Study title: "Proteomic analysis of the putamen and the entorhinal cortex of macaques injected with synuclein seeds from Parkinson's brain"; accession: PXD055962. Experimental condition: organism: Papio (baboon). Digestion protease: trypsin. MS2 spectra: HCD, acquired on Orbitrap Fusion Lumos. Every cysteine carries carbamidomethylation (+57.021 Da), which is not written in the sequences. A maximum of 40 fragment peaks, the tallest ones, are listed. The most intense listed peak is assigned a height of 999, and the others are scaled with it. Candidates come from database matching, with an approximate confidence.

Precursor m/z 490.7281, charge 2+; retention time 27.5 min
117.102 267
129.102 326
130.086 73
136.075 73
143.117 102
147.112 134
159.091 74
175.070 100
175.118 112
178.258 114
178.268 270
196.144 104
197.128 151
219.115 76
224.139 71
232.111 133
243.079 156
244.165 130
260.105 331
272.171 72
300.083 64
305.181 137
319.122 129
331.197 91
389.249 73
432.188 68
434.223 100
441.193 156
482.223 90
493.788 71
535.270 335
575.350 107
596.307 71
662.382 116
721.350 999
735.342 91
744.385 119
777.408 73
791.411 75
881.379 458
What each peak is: y1 +K 147.112; y3 +SA 305.181; y4 +E 434.223; y5 +T 535.270; y6 +W 721.350; y7 +C 881.379; y7^2 441.193; b2 +VC 260.105; y1-18 129.102; y1-17 130.086; y7-18^2 432.188; a2 232.111; imm. W 159.091
Top hit: VCWTESAK
Est. probability: 99%
PTMs: only the fixed ones | Molecular formula: C42H65N11O14S | Matched intensity: 53% | Cleavages seen: 6 of 7 | Neutral mass: 979.442 Da | Stretches of unproven order: S6-A7